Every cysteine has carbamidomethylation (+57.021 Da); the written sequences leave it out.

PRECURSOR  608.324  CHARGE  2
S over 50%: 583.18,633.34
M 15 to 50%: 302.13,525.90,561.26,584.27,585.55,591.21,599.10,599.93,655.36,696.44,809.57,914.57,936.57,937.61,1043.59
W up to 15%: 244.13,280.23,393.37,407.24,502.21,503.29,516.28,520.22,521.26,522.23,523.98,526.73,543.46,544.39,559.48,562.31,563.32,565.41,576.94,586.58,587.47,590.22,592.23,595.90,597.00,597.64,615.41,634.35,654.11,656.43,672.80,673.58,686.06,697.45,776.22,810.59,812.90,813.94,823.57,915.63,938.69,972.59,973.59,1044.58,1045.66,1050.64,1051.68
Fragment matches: 407.24 = y_3 +MEK; 520.22 = y_4 +L; 633.34 = y_5 +L; 914.57 = y_8 +SGH; 302.13 = b_3 +STI; 583.18 = b_6 +SGH; 696.44 = b_7 +L; 809.57 = b_8 +L; 502.21 = y_4-H2O; 615.41 = y_5-H2O; 599.10 = parent-H2O++; 584.27 = b_6 isotope; 634.35 = y_5 isotope; 697.45 = b_7 isotope; 810.59 = b_8 isotope; 915.63 = y_8 isotope
Peptide candidates:
1. STISGHLLMEK [very likely]
Molecular formula: C52H90N14O17S
Calculated mass: 1214.6329 Da
Backbone bonds with an ion: 4 of 10
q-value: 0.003
Species: Leishmania infantum
Measured neutral mass: 1214.633 Da

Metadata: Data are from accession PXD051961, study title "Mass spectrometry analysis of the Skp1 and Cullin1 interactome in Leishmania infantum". The specimen is from Leishmania infantum. Conditions of this sample: material: promastigote cells; genotype: parental Cas9 T7 (untagged control); treatment: anti-myc pull-down, no bait (control); extract: anti-myc immunoprecipitate, on-bead tryptic digest. The peptides come from proteins digested with trypsin. Instrument: LTQ Orbitrap Velos, CID. The fragment scans are low resolution (about ±0.5 m/z).